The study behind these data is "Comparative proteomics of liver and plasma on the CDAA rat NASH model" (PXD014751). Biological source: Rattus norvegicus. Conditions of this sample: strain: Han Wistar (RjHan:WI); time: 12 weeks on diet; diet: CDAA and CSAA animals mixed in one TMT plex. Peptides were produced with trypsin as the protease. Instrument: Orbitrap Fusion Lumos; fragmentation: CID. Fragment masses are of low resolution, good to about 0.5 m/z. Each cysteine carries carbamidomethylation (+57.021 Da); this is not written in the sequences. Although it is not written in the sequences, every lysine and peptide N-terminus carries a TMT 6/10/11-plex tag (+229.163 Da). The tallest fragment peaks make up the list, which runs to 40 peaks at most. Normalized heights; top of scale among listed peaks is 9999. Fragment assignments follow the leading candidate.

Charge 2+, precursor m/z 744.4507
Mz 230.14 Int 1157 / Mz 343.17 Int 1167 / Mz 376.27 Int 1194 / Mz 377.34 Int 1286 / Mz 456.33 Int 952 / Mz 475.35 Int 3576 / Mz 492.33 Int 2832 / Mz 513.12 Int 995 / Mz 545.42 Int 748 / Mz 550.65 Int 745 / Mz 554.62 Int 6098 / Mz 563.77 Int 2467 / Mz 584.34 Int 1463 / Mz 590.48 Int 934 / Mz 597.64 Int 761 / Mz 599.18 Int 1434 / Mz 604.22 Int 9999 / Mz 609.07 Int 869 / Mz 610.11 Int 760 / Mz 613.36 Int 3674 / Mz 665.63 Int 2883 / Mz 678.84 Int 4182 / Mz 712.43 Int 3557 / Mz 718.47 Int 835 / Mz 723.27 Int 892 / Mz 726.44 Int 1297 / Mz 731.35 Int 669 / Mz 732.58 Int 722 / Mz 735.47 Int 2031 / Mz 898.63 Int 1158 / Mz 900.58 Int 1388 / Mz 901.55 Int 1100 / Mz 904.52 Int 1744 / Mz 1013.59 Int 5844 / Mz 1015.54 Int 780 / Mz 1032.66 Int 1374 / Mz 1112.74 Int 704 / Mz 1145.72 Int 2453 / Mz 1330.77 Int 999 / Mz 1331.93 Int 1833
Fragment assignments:
mz,ion
1013.59,b6
475.35,y2
1145.72,y7
735.47,prec-H2O++
904.52,y5
584.34,b3
1032.66,y6
376.27,y1
343.17,b1
898.63,b5
456.33,b2
590.48,y3
718.47,y4
1015.54,y6-NH3
1112.74,b7
Candidates:
1. IIQWQDVK (near certain)
Elemental formula: C64[13C]8H116N14[15N]2O17 | Explained intensity: 33% | Bonds covered: 7 of 7 | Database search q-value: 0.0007 | Order not shown by the fragments: none